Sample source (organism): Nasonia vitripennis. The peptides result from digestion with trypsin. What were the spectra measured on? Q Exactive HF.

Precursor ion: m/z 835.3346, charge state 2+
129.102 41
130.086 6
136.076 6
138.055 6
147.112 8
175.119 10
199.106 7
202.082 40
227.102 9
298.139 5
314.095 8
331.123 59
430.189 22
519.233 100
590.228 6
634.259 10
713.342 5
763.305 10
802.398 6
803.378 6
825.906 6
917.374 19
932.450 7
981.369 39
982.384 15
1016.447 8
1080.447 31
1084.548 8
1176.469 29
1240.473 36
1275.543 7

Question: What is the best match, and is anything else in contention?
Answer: SNEVC[+57.0215]VM[+15.9949]AEDPC[+57.0215]SR [secure, 99%]

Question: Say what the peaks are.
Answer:
* 519.23 = y(4)
* 331.12 = b(3)
* 202.08 = b(2)
* 981.37 = y(8)
* 1240.47 = y(10)
* 1080.45 = y(9)
* 1176.47 = y(10)-CH4SO
* 430.19 = b(4)
* 917.37 = y(8)-CH4SO
* 634.26 = y(5)
* 175.12 = y(1)
* 763.31 = y(6)
* 1016.45 = y(9)-CH4SO
* 314.10 = b(3)-NH3
* 1275.54 = y(11)-CH4SO
* 590.23 = b(5)